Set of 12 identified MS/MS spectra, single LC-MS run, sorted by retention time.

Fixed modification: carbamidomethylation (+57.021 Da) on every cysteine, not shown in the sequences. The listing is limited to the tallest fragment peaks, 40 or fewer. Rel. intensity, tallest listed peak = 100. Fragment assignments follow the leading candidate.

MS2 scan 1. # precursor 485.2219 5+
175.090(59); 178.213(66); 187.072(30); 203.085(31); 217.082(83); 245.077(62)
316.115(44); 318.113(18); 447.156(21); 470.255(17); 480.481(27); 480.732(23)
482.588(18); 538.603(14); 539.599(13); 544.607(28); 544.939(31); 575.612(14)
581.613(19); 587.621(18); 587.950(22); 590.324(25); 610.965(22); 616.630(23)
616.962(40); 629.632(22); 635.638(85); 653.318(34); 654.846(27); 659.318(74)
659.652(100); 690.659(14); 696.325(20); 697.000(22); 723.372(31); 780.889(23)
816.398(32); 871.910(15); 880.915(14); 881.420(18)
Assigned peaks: 175.09 = a2; 187.07 = internal AD; 203.09 = b2; 217.08 = internal SE; 245.08 = internal DE; 316.12 = internal ADE; 318.11 = b3; 447.16 = b4; 482.59 = y13(3+); 544.61 = y15(3+); 544.94 = y15(3+) iso1; 587.62 = y16(3+); 587.95 = y16(3+) iso1; 590.32 = y11(2+); 616.63 = y17(3+); 616.96 = y17(3+) iso1; 635.64 = y18(3+); 654.85 = y12(2+); 659.32 = y19(3+); 659.65 = y19(3+) iso1; 723.37 = y13(2+); 780.89 = y14(2+); 816.40 = y15(2+)
Matches:
1. MADEAGSEADHEGTHSTKRGHAK | 99%
Calculated monoisotopic mass: 2421.0727 Da
Backbone bonds with an ion: 11 of 22
Stretches of unproven order: M1-A2, G13-K23

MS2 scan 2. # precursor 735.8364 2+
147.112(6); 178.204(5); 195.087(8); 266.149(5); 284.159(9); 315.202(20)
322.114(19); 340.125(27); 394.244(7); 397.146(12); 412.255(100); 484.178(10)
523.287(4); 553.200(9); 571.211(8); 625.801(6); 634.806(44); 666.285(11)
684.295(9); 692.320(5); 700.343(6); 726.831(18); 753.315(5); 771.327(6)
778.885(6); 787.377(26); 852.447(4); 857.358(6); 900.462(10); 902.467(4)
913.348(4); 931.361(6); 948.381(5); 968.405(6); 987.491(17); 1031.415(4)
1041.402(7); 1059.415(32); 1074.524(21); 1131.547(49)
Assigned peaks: 147.11 = y1; 195.09 = internal HG; 266.15 = internal PPA; 315.20 = y3; 322.11 = b3-H2O; 340.13 = b3; 394.24 = y4-H2O; 397.15 = b4; 412.26 = y4; 484.18 = b5; 523.29 = y5-NH3; 553.20 = b6-H2O; 571.21 = b6; 625.80 = y12-H2O(2+); 634.81 = y12(2+); 666.29 = b7-H2O; 684.30 = b7; 692.32 = y13(2+); 700.34 = y6; 726.83 = precursor-H2O(2+); 753.32 = b8-H2O; 771.33 = b8; 787.38 = y7; 900.46 = y8; 913.35 = b9-H2O; 931.36 = b9; 987.49 = y9; 1031.42 = a10; 1041.40 = b10-H2O; 1059.42 = b10; 1074.52 = y10; 1131.55 = y11
Matches:
1. SDHGSSISCQPPAK | 99%
Calculated monoisotopic mass: 1469.6569 Da
Backbone bonds with an ion: 12 of 13
Stretches of unproven order: P12-A13

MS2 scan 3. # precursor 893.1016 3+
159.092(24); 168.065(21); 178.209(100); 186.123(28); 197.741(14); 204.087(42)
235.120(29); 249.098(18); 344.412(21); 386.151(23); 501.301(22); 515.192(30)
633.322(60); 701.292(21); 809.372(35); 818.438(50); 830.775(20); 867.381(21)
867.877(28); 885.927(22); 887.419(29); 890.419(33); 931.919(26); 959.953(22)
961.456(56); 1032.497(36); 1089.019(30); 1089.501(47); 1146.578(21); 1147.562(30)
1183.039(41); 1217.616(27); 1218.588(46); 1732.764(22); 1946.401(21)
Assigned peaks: 159.09 = imm(W); 186.12 = b2; 386.15 = internal PCQ; 515.19 = internal PCQE; 633.32 = y5; 885.93 = b17-NH3(2+); 887.42 = precursor-NH3(3+); 890.42 = y7; 961.46 = y8; 1032.50 = y9; 1218.59 = y10; 1732.76 = y14
Matches:
1. GKKATTVTGTPCQEWAAQEPHSHR | 90%
Calculated monoisotopic mass: 2676.2827 Da
Backbone bonds with an ion: 7 of 23
Stretches of unproven order: G1-K2, K3-T10, P11-E14, Q18-E19, P20-R24

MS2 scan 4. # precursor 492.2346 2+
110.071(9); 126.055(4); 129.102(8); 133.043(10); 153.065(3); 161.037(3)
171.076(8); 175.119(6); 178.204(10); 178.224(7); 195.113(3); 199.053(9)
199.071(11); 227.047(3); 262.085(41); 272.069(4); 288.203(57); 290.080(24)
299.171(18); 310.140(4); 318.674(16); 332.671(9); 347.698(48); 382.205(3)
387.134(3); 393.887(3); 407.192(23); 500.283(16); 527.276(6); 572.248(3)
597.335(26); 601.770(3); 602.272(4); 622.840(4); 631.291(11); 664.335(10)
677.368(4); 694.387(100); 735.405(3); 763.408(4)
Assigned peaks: 133.04 = a1; 175.12 = y1; 195.11 = internal PP; 262.09 = a2; 272.07 = b2-H2O; 288.20 = y2; 290.08 = b2; 299.17 = y5(2+); 310.14 = internal PPD; 347.70 = y6(2+); 387.13 = b3; 407.19 = internal PPPD; 500.28 = y4; 597.34 = y5; 677.37 = y6-NH3; 694.39 = y6
Matches:
1. CEPPPDIR | 99%
Calculated monoisotopic mass: 982.4542 Da
Backbone bonds with an ion: 5 of 7
Stretches of unproven order: C1-E2, P5-D6

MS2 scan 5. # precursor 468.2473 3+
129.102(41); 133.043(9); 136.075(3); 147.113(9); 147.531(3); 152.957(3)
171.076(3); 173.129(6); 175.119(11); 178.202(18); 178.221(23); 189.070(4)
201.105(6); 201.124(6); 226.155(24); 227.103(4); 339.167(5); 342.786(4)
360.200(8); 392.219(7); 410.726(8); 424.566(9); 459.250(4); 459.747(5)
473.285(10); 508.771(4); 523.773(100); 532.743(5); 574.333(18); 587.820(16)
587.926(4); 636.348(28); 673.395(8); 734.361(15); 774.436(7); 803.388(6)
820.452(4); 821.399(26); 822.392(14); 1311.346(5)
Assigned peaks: 175.12 = y1; 201.11 = a2; 392.22 = y10(3+); 410.73 = y7(2+); 424.57 = y11(3+); 523.77 = y9(2+); 587.82 = y10(2+); 636.35 = y11(2+); 820.45 = y7
Matches:
1. MPKPEASFSPRR | 90%
Calculated monoisotopic mass: 1401.7187 Da
Backbone bonds with an ion: 5 of 11
Stretches of unproven order: P4-E5, A6-R11

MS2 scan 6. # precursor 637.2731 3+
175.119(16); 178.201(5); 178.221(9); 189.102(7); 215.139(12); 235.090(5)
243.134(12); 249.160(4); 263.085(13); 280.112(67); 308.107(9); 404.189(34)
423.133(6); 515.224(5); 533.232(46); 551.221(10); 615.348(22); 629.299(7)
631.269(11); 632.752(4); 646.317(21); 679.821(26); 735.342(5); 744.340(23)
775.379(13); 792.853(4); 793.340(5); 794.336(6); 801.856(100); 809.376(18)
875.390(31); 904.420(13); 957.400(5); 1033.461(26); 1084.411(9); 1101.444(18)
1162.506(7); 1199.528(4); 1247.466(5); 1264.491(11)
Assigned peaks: 175.12 = y1; 215.14 = internal LE-CO; 243.13 = internal LE; 280.11 = a2; 308.11 = b2; 404.19 = y4; 423.13 = b3; 515.22 = y5-H2O; 533.23 = y5; 551.22 = b8(2+); 629.30 = y10(2+); 631.27 = precursor-H2O(3+); 632.75 = b9(2+); 646.32 = y6; 679.82 = y11(2+); 735.34 = y12-H2O(2+); 744.34 = y12(2+); 792.85 = y13-H2O(2+); 793.34 = y13-NH3(2+); 801.86 = y13(2+); 809.38 = y7; 875.39 = y14(2+); 1084.41 = b8-NH3; 1247.47 = b9-NH3; 1264.49 = b9
Matches:
1. CFDETRYEYLEGGDR | 99%
Calculated monoisotopic mass: 1908.7948 Da
Backbone bonds with an ion: 10 of 14
Stretches of unproven order: R6-E8, G12-D14

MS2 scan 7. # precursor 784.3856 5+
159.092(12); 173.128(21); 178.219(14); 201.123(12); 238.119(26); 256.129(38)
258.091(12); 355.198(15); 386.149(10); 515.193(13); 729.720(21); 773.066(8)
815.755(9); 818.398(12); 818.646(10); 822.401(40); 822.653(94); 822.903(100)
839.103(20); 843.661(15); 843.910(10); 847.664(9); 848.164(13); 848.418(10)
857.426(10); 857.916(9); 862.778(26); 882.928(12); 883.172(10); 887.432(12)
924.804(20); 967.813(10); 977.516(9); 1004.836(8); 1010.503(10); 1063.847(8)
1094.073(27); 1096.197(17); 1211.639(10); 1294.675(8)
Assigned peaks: 159.09 = imm(W); 256.13 = b3-H2O; 355.20 = b4-H2O; 386.15 = internal PCQ; 515.19 = internal PCQE; 729.72 = y19(3+); 839.10 = y22(3+); 862.78 = y23(3+); 924.80 = y24(3+); 967.81 = y25(3+); 1010.50 = y26(3+); 1063.85 = y27(3+); 1094.07 = y19(2+); 1096.20 = y28(3+); 1211.64 = y11; 1294.68 = y12-H2O
Matches:
1. ATTVTGTPCQEWAAQEPHSHRIFTPETNPRAGLEK | 90%
Calculated monoisotopic mass: 3916.8915 Da
Backbone bonds with an ion: 9 of 34
Stretches of unproven order: A1-T7, A14-E16, P17-T24, P25-K35

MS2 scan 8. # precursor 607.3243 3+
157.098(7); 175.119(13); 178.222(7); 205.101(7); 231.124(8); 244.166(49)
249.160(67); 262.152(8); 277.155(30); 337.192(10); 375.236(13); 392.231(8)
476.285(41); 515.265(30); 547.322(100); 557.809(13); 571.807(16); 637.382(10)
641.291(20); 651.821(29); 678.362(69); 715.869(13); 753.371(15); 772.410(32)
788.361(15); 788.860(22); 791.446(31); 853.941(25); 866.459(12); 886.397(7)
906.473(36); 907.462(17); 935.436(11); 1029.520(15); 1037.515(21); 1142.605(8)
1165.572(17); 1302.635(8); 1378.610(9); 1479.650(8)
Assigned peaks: 175.12 = y1; 249.16 = a2; 262.15 = y2; 277.16 = b2; 375.24 = y3; 392.23 = b6(2+); 476.29 = y4; 515.27 = b8(2+); 547.32 = y5; 571.81 = b9(2+); 637.38 = b5-H2O; 651.82 = y11(2+); 678.36 = y6; 715.87 = y12(2+); 772.41 = y13(2+); 791.45 = y7; 853.94 = y14(2+); 906.47 = y8; 1029.52 = b8; 1037.52 = y9; 1142.61 = b9; 1165.57 = y10; 1302.64 = y11
Matches:
1. LYLKHQMDLMATLSR | 99%
Calculated monoisotopic mass: 1818.9484 Da
Backbone bonds with an ion: 14 of 14
Stretches of unproven order: none

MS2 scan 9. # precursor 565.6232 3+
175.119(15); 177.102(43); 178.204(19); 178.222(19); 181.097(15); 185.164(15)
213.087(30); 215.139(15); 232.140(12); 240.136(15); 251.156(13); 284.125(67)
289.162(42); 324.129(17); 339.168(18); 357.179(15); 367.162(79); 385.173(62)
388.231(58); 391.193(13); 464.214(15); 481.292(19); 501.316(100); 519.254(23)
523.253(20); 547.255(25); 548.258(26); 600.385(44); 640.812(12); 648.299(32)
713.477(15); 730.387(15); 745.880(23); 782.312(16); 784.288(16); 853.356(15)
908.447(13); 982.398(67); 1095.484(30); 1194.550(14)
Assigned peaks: 175.12 = y1; 181.10 = b2-H2O; 232.14 = y2; 289.16 = y3; 388.23 = y4; 501.32 = y5; 600.39 = y6; 713.48 = y7; 782.31 = b7; 853.36 = b8; 982.40 = b9; 1095.48 = b10; 1194.55 = b11
Matches:
1. TPHAEDMAELVIVGGR | 99%
Calculated monoisotopic mass: 1693.8458 Da
Backbone bonds with an ion: 9 of 15
Stretches of unproven order: T1-M7

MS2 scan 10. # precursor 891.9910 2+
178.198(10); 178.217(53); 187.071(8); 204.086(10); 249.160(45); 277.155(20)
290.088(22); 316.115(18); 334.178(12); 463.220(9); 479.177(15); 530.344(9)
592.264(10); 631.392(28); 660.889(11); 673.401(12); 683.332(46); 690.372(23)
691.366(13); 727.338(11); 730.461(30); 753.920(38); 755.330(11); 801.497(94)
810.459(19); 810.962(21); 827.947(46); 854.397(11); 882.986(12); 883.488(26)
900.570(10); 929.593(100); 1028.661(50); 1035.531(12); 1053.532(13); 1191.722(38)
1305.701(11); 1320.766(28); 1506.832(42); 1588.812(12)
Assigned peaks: 187.07 = internal GE; 249.16 = a2; 277.16 = b2; 316.12 = internal GEE; 334.18 = b3; 463.22 = b4; 479.18 = internal GEEY; 530.34 = y4; 592.26 = b5; 631.39 = y5; 660.89 = y11(2+); 730.46 = y6; 753.92 = y13(2+); 755.33 = b6; 801.50 = y7; 810.46 = y14(2+); 810.96 = y14(2+) iso1; 854.40 = b7; 882.99 = precursor-H2O(2+); 883.49 = precursor-NH3(2+); 929.59 = y8; 1028.66 = y9; 1053.53 = b9; 1191.72 = y10; 1320.77 = y11; 1506.83 = y13
Matches:
1. YLGEEYVKAVTNLRK | 99%
Calculated monoisotopic mass: 1781.9676 Da
Backbone bonds with an ion: 11 of 14
Stretches of unproven order: N12-K15

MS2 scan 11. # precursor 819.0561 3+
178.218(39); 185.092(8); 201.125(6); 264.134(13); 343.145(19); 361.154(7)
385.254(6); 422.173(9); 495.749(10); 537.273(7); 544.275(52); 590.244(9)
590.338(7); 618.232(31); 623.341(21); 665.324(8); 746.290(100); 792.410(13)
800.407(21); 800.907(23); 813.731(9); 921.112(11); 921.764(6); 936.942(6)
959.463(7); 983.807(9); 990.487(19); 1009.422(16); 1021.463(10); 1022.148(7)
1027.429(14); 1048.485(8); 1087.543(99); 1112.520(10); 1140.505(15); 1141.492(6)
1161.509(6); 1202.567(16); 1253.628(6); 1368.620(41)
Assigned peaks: 185.09 = internal PS; 201.13 = internal SI; 422.17 = b7(2+); 495.75 = y8(2+); 544.28 = y9(2+); 618.23 = b5; 623.34 = internal PPSILD; 665.32 = internal PPDQVQ; 746.29 = b6; 990.49 = y8; 1009.42 = b9-H2O; 1027.43 = b9; 1087.54 = y9; 1112.52 = a10; 1140.51 = b10; 1202.57 = y10; 1368.62 = b12
Matches:
1. RCADDQPPSILDPPDQVQFEK | 90%
Calculated monoisotopic mass: 2454.1485 Da
Backbone bonds with an ion: 8 of 20
Stretches of unproven order: R1-D5, P8-S9, P14-K21

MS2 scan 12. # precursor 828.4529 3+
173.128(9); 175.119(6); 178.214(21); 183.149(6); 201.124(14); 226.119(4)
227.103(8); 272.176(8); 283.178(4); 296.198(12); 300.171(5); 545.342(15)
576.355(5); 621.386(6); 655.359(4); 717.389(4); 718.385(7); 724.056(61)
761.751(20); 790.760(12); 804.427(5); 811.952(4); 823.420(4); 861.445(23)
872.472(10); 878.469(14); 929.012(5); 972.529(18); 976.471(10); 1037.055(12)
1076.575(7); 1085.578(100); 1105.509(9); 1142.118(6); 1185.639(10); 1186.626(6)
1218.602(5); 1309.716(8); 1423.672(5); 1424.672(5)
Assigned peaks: 173.13 = a2; 175.12 = y1; 201.12 = b2; 227.10 = internal PE; 296.20 = b3-H2O; 545.34 = y5; 717.39 = y7; 724.06 = y20(3+); 761.75 = y21(3+); 790.76 = y22(3+); 804.43 = y8; 811.95 = b14(2+); 861.45 = y9; 872.47 = y16(2+); 929.01 = y17(2+); 972.53 = y18(2+); 976.47 = y10; 1037.06 = y19(2+); 1076.58 = y20-H2O(2+); 1085.58 = y20(2+); 1105.51 = y11; 1142.12 = y21(2+); 1185.64 = y22(2+); 1218.60 = y12
Matches:
1. ISLPESLKRIQIEDGSGDAVLSR | 99%
Calculated monoisotopic mass: 2482.3391 Da
Backbone bonds with an ion: 15 of 22
Stretches of unproven order: K8-Q11, G17-D18, A19-S22

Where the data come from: The origin of the sample is Macaca mulatta. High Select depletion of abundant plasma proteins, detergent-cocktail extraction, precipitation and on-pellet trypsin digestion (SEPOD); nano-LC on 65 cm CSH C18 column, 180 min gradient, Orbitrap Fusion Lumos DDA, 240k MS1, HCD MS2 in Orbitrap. The protease used was trypsin. Which instrument and fragmentation? Orbitrap Fusion Lumos and HCD.